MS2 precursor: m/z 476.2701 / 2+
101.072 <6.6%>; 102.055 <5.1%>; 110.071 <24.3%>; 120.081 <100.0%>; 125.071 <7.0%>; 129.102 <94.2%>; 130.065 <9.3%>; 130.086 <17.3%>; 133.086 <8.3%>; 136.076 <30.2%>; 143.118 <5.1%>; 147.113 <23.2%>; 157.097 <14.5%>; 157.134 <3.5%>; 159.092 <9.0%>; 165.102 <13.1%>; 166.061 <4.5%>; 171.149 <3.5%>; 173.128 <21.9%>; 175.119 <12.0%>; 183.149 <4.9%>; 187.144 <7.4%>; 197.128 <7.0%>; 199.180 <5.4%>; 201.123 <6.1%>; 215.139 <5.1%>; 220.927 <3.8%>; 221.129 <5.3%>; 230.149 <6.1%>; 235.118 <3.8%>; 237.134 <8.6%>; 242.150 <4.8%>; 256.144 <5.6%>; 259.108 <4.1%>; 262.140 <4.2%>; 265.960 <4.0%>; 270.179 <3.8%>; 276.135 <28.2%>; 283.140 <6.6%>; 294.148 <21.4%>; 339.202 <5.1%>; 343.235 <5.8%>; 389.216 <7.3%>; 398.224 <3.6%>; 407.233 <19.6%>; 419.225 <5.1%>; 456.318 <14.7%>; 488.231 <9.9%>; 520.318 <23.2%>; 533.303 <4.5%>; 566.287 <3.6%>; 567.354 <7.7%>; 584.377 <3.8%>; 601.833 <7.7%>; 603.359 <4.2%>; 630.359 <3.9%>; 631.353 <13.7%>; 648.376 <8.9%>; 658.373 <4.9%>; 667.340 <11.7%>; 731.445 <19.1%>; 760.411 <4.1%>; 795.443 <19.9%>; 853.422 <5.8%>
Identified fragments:
101.072  Imm-Q
120.081  Imm-F
129.102  a2
130.086  y1-NH3
147.113  y1
157.097  b2
230.149  y2-CH4SO
242.150  internal QI
276.135  internal FQ
294.148  y2
343.235  y3-CH4SO
389.216  internal FQI
398.224  y6++
407.233  y3
456.318  y4-CH4SO
520.318  y4
584.377  y5-CH4SO
631.353  y5-NH3
648.376  y5
731.445  y6-CH4SO
795.443  y6
Top hit: GVFQILM(+15.99)K
Confidence: firm, 99%
Other candidates: none close
Modifications: oxidation on M7
Elemental formula: C44H74N10O11S
Calculated mass: 950.5259 Da
Precursor mass error: -0.3 ppm
Matched intensity: 59%
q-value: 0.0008
Protein's organism: Mus musculus

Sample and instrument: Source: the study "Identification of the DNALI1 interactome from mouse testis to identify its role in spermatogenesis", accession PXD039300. The sample material stems from Mus musculus. The sample: material: testis; genotype: wild type; treatment: anti-DNALI1 immunoprecipitation; extract: anti-DNALI1 immunoprecipitate; method: Orbitrap Fusion HCD DDA. The peptides come from proteins digested with trypsin. Where isotope peaks gave a fragment's charge, it was converted to its singly charged m/z.